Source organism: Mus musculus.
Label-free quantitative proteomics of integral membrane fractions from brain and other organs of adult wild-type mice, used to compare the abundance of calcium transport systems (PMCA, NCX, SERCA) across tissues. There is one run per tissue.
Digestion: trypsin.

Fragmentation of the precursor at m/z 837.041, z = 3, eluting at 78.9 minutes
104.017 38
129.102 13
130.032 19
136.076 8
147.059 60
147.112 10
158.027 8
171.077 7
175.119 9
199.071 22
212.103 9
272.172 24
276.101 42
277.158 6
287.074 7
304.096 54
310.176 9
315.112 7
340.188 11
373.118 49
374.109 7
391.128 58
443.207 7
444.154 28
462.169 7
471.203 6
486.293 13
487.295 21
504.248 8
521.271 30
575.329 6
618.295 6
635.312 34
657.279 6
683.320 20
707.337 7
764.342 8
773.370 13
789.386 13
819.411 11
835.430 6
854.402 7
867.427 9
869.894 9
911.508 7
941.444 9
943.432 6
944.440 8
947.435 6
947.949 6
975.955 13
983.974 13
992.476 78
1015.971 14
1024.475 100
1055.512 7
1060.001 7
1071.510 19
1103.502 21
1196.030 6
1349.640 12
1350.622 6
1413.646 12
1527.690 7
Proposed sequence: C(cam)E(me)SAPGC(cam)GVWQRPM(ox)IDNPNYK, probability 0.70; alternatively C(cam)E(me)SAPGC(cam)GVW(ox)QRPMIDNPNYK, probability 0.15; alternatively C(cam)E(me)SAPGC(cam)GVWQRP(ox)MIDNPNYK, probability 0.05
The fragments leave the site open.
Source protein: Calnexin (Canx, P35564)
Location: 361-381
Neutral mass: 2508.101 Da
Peaks accounted for, assuming the first: 1024.475 y17^2+, 992.476 y17-CH4SO^2+, 391.128 b3, 304.096 b2, 373.118 b3-H2O, 276.101 a2, 635.312 y5, 521.271 y4, 444.154 b4-H2O, 1103.502 y19^2+, 1071.510 y19-CH4SO^2+, 1015.971 y17-NH3^2+, 975.955 y16^2+, 129.102 y1-H2O, 789.386 y12^2+, 147.112 y1, 310.176 y2, 867.427 y14^2+, 212.103 internal-NP, 136.076 immonium Y, 504.248 y4-NH3, 315.112 internal-PGC(cam), 1060.001 y18^2+, 462.169 b4, 618.295 y5-NH3, 947.435 y15^2+, 471.203 internal-PGC(cam)GV, 835.430 y14-CH4SO^2+, 657.279 internal-PGC(cam)GVW